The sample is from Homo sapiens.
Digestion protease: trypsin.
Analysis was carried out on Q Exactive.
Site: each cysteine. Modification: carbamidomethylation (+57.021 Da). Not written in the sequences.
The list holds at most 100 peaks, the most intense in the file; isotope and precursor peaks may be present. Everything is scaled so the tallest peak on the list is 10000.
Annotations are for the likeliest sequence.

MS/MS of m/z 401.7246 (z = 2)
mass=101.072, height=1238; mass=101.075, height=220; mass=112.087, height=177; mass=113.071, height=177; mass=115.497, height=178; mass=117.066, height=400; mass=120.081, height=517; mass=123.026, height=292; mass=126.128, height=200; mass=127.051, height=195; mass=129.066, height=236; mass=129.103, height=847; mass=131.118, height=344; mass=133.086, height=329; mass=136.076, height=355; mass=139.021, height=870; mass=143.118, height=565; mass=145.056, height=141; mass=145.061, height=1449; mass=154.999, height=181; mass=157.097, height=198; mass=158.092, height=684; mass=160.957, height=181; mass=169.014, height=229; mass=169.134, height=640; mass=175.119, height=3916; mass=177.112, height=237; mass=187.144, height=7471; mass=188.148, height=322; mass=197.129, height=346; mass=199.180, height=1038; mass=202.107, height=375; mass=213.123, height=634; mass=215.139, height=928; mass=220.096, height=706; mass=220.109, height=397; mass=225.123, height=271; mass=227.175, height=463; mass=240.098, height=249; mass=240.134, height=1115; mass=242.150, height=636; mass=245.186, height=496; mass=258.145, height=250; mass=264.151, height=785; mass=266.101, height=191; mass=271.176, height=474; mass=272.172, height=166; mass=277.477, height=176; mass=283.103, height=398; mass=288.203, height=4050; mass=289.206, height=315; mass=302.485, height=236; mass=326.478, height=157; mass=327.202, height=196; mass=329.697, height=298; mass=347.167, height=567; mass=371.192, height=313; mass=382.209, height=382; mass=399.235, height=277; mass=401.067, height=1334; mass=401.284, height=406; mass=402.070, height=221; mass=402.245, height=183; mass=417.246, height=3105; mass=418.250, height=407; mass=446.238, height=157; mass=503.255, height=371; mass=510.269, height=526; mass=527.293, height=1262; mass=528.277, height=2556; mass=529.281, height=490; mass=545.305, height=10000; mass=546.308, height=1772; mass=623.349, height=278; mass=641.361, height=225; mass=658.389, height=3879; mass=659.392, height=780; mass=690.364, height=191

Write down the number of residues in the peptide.
The peptide is 8 residues long.

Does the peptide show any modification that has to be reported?
Modifications to report: none.

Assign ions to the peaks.
* 175.12 = y1
* 288.20 = y2
* 545.31 = y5
* 658.39 = y6
* 329.70 = y6 2+
* 145.06 = b2
* 258.15 = b3
* 158.09 = y1-NH3
* 271.18 = y2-NH3
* 399.24 = y4-NH3
* 527.29 = y5-H2O
* 528.28 = y5-NH3
* 264.15 = y5-H2O 2+
* 641.36 = y6-NH3
* 127.05 = b2-H2O
* 240.13 = b3-H2O
* 117.07 = a2
* 101.07 = AG-CO internal
* 129.07 = AG internal
* 242.15 = AGI internal
* 371.19 = LEAG internal
* 112.09 = immonium R-NH3
* 289.21 = y2 isotope
* 529.28 = y5-NH3 isotope
* 546.31 = y5 isotope
* 659.39 = y6 isotope

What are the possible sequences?
GSLEAGIR [0.90]